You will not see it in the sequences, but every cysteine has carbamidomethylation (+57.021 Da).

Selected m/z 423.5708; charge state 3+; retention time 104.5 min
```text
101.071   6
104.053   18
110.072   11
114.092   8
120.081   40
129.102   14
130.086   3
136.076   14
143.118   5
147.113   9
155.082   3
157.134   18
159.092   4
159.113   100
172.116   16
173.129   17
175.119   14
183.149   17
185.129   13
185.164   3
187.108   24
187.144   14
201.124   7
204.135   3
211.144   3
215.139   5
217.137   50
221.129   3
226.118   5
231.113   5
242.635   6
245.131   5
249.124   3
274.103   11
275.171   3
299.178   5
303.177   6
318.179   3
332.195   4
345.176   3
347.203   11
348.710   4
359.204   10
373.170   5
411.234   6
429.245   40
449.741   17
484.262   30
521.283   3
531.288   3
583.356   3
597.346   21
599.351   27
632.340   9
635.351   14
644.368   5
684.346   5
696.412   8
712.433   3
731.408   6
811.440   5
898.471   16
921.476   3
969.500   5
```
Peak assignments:
ion	m/z
y1 +R	175.12
y3 +AT	347.20
y4 +H	484.26
y4 2+	242.64
y5 +I	597.35
y5 2+	299.18
y6 +V	696.41
y6 2+	348.71
y7 +D	811.44
y8 +S	898.47
y8 2+	449.74
y9 +A	969.50
b2 +SV	187.11
a2	159.11
internal ASD	274.10
internal ASDV	373.17
imm(H)	110.07
Proposed sequence: SVLASDVIHATR
Confidence in the match: 99%
Other contenders: nothing close
PTMs: none | Formula: C54H93N17O18 | Calculated mass: 1267.6884 Da | Error: +1.7 ppm | Matched intensity: 39% | Organism: Homo sapiens

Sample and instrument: The sample material stems from Homo sapiens. Conditions of this sample: material: peripheral blood mononuclear cell nuclear extract; treatment: none (nuclear proteome); extract: nuclear extract, FASP digest; method: label-free, SAX fractionation; fraction: SAX pH 11. Ion dissociation was performed by HCD.